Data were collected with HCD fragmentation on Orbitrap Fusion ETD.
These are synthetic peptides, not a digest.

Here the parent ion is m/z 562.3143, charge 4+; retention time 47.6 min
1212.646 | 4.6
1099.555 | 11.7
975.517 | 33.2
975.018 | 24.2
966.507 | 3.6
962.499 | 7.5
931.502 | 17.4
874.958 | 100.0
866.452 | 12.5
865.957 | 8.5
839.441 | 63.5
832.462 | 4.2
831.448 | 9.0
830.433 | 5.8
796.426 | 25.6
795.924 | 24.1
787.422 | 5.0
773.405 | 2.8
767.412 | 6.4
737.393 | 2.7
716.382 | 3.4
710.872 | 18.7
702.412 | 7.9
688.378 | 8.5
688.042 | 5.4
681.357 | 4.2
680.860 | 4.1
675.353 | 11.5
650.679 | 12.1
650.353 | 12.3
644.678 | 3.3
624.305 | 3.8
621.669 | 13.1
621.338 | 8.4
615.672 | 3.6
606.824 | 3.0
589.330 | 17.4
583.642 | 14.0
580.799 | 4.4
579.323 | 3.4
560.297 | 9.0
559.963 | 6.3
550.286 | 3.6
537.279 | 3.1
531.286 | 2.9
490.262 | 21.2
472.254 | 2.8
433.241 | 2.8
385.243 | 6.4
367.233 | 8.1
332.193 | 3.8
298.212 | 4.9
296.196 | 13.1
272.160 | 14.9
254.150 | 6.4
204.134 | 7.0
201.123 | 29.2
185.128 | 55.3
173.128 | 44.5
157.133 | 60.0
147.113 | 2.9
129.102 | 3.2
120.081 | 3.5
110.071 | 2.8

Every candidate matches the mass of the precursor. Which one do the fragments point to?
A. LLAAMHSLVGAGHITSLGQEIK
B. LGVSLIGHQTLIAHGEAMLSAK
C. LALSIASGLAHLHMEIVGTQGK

C fits best. Number of matched b and y ions: 4 for A, 3 for B and 28 for C.

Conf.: 99%
Peaks accounted for:
| m/z | ion |
|---|---|
| 110.07 | imm(H) |
| 129.10 | y1-H2O |
| 147.11 | y1 |
| 157.13 | a2 |
| 173.13 | internal LS-CO |
| 185.13 | b2 |
| 201.12 | internal LS |
| 204.13 | y2 |
| 254.15 | internal ALS-H2O |
| 272.16 | internal ALS |
| 298.21 | b3 |
| 332.19 | y3 |
| 367.23 | b4-H2O |
| 385.24 | b4 |
| 433.24 | y4 |
| 472.25 | y5-H2O |
| 490.26 | y5 |
| 550.29 | y10^2 |
| 559.96 | y16^3 |
| 560.30 | y16^3 M+1 |
| 583.64 | y17^3 |
| 589.33 | y6 |
| 606.82 | y11^2 |
| 621.34 | y18^3 |
| 621.67 | y18^3 M+1 |
| 650.35 | y19^3 |
| 650.68 | y19^3 M+1 |
| 675.35 | y12^2 |
| 688.04 | y20^3 |
| 688.38 | y20^3 M+1 |
| 702.41 | y7 |
| 710.87 | y13^2 |
| 767.41 | y14^2 |
| 795.92 | y15^2 |
| 796.43 | y15^2 M+1 |
| 830.43 | y16-H2O^2 |
| 839.44 | y16^2 |
| 865.96 | y17-H2O^2 |
| 866.45 | y17-NH3^2 |
| 874.96 | y17^2 |
| 931.50 | y18^2 |
| 962.50 | y9 |
| 966.51 | y19-NH3^2 |
| 975.02 | y19^2 |
| 975.52 | y19^2 M+1 |
| 1099.56 | y10 |
| 1212.65 | y11 |